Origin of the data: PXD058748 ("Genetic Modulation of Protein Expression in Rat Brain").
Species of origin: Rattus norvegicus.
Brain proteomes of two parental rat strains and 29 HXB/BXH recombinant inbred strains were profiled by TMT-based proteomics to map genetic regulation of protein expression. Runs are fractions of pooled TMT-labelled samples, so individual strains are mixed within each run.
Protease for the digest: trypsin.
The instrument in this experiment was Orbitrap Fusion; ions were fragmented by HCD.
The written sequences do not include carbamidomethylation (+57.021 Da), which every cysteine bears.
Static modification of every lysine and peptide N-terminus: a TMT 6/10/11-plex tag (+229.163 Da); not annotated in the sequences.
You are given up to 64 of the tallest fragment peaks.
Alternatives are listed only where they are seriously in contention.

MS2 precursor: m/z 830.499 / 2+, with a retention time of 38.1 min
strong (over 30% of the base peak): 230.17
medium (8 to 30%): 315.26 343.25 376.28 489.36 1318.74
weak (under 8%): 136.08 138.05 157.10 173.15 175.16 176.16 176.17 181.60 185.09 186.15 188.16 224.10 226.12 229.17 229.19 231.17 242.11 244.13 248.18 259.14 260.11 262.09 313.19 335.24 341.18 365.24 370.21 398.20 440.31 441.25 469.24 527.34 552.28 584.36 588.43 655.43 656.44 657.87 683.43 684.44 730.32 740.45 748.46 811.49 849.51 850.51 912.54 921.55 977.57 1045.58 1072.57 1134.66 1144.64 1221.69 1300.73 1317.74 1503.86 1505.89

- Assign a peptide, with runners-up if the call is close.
  LPSGVGATCVLK (confidence 99%)

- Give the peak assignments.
  230.17	tag ion
315.26	a1
343.25	b1
376.28	y1
489.36	y2
977.57	y7
584.36	b4
242.11	internal PSG
748.46	y4
224.10	internal PSG-H2O
341.18	internal PSGV
588.43	y3
849.51	y5
244.13	internal SGV
740.45	b6
1317.74	y11
811.49	b7
398.20	internal PSGVG
440.31	b2
469.24	internal PSGVGA
527.34	b3
226.12	internal SGV-H2O
655.43	a5
683.43	b5
1072.57	b9
912.54	b8

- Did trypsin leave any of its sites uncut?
  It has none.

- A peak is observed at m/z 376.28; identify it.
  The ion y1 gives the peak at m/z 376.28; it corresponds to the last residue (K), charge 1+.

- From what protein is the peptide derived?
  ATP-binding cassette sub-family A member 2 (Abca2, Q9ESR9), residues 1534 to 1545.